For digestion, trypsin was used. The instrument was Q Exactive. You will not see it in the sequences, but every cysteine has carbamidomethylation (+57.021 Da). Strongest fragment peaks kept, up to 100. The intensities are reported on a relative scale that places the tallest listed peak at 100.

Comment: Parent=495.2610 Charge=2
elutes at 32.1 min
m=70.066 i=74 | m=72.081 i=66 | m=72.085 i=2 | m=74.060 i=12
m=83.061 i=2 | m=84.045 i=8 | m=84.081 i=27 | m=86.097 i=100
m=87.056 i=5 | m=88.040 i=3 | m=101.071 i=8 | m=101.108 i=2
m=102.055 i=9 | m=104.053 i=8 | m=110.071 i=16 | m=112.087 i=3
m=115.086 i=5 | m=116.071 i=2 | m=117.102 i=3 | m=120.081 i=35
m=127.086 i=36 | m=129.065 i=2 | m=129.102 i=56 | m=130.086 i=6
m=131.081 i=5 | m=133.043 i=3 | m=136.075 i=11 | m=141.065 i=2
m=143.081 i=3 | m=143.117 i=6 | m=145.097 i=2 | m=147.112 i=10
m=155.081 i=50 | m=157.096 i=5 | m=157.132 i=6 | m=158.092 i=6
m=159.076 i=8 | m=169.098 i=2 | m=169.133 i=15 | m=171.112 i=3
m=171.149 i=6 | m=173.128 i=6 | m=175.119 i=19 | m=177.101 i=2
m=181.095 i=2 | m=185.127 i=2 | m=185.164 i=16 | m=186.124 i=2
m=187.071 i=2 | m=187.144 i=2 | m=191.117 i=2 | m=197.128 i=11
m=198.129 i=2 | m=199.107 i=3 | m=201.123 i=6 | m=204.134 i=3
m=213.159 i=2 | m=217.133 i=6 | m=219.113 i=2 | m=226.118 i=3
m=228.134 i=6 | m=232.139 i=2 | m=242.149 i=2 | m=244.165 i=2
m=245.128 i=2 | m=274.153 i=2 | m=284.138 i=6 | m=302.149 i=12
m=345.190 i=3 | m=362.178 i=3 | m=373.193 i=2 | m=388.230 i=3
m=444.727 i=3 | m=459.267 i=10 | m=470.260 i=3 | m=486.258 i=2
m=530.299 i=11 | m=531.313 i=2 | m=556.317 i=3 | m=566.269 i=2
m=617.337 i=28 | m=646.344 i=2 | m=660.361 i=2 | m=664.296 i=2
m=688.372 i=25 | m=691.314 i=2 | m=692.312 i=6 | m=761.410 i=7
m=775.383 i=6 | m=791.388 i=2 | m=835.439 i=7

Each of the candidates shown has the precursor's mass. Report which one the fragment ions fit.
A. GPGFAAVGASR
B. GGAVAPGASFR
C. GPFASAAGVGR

GPFASAAGVGR, option C.

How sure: high, 99%
Fragment annotation:
imm(P): 70.066
imm(V): 72.081
AG-CO internal: 101.071
imm(R-NH3): 112.087
AA-CO internal: 115.086
imm(F): 120.081
a(2): 127.086
AG internal: 129.065
GV-CO internal: 129.102
AS-CO internal: 131.081
AS-H2O internal: 141.065
AA internal: 143.081
b(2): 155.081
GV internal: 157.096
y(1)-NH3: 158.092
AS internal: 159.076
y(1): 175.119
FA-CO internal: 191.117
PF-CO internal: 217.133
FA internal: 219.113
AGV internal: 228.134
y(2): 232.139
PF internal: 245.128
a(3): 274.153
b(3)-H2O: 284.138
b(3): 302.149
y(4): 388.230
y(5): 459.267
prec-H2O^2: 486.258
y(6): 530.299
y(7): 617.337
y(8): 688.372
y(9): 835.439